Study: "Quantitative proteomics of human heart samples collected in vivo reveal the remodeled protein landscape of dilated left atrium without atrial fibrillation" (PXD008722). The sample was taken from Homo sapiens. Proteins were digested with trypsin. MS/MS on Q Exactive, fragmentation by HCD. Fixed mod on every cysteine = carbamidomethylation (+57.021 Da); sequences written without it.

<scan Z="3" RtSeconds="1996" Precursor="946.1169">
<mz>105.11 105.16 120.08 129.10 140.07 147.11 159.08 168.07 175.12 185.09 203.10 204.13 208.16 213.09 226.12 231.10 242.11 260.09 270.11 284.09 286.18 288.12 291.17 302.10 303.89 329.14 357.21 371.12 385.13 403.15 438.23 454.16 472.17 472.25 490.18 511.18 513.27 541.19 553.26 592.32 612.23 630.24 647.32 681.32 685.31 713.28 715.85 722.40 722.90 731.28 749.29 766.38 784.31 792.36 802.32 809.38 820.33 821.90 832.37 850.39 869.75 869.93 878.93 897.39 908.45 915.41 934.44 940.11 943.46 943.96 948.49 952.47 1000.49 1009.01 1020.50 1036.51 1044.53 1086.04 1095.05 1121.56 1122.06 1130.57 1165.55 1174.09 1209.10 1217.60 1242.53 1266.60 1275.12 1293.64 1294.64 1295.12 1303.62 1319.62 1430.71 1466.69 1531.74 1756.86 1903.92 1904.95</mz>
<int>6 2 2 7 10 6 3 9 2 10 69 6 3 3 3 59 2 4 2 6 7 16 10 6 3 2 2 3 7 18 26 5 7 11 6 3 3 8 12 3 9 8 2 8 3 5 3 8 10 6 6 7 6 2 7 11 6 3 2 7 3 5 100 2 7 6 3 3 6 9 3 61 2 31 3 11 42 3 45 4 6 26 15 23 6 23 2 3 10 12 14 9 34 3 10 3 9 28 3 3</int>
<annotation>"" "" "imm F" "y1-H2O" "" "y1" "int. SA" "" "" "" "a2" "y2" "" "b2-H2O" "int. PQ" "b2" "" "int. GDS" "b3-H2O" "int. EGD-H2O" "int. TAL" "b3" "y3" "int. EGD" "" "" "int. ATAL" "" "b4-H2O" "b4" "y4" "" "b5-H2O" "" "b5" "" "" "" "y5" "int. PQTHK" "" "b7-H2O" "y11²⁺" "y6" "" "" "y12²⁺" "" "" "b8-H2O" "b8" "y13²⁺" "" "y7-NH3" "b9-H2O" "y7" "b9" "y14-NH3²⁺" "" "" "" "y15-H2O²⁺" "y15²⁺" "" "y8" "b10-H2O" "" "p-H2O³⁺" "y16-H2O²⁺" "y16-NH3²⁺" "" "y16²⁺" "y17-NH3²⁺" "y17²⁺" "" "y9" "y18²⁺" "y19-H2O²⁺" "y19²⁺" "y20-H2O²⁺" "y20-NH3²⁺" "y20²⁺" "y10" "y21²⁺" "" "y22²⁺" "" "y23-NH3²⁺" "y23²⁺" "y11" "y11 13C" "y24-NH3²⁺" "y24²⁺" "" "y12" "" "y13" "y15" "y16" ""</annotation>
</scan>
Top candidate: TEGDSSATALFPQTHKEQVQQDFSGK, 99%
Intensity explained: 85%
Bonds covered: 23 of 25
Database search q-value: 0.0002
Organism: Homo sapiens
Precursor neutral mass: 2835.329 Da